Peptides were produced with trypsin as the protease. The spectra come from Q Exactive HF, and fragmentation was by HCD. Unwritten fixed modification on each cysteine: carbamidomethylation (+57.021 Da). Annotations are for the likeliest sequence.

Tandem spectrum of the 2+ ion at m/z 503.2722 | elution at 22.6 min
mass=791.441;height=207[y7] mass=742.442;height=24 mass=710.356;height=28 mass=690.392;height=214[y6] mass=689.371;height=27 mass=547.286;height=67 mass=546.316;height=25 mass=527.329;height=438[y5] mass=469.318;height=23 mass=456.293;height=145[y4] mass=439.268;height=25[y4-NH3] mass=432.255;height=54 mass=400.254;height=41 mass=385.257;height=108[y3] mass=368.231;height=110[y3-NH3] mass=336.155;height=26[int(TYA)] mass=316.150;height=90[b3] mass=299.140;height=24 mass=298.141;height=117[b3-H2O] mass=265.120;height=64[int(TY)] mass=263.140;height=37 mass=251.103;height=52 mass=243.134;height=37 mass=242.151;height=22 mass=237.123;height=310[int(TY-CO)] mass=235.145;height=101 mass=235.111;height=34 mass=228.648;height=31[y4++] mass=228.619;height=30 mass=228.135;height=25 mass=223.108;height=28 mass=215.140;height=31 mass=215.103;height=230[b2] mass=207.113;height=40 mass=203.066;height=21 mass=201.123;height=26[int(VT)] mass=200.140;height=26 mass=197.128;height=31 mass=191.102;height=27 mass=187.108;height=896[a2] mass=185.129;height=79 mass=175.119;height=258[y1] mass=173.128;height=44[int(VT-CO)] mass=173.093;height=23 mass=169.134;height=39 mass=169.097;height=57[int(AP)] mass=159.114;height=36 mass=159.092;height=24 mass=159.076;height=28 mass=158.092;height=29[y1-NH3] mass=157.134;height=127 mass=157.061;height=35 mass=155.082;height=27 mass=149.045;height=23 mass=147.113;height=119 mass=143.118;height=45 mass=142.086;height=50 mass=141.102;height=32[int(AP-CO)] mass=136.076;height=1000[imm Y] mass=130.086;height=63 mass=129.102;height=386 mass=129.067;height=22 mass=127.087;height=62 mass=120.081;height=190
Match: DVTYAAPLR
Confidence: 99%
Modified residues: none
Monoisotopic mass: 1004.5291 Da
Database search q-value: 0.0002